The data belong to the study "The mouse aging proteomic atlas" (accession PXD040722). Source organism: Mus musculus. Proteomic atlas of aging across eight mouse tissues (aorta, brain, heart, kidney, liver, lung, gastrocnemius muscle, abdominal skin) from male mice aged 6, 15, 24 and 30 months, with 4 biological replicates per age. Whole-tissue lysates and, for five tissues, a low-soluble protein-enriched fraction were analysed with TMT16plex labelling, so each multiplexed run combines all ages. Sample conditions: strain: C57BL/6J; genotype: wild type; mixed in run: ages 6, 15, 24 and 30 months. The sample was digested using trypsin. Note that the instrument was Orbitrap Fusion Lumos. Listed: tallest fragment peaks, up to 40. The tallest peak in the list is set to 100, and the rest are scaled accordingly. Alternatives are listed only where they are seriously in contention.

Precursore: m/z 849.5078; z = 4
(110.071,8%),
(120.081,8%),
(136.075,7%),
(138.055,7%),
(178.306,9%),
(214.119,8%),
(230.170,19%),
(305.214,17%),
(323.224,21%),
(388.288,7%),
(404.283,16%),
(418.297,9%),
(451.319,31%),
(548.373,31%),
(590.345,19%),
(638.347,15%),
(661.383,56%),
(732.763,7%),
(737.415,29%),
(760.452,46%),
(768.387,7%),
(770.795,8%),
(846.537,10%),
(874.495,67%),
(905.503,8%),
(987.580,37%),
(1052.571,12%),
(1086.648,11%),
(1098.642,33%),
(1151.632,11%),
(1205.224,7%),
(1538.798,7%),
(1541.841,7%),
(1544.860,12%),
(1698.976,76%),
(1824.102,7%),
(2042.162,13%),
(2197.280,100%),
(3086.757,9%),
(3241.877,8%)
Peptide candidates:
  (+304.21)-VGEAVNLVIPFQGK(+304.21)PRPELTW(+3.99)K(+304.21), speculative
Observed mass: 3394.002 Da
Interpreted peaks: F immonium 120.081; internal-VN 214.119; tag ion 305.214; b1 404.283; y1 451.319; b3 590.345; b4 661.383; y13³⁺ 732.763; b5 760.452; b6 874.495; b7 987.580; b8 1086.648; y13²⁺ 1098.642; y10 1824.102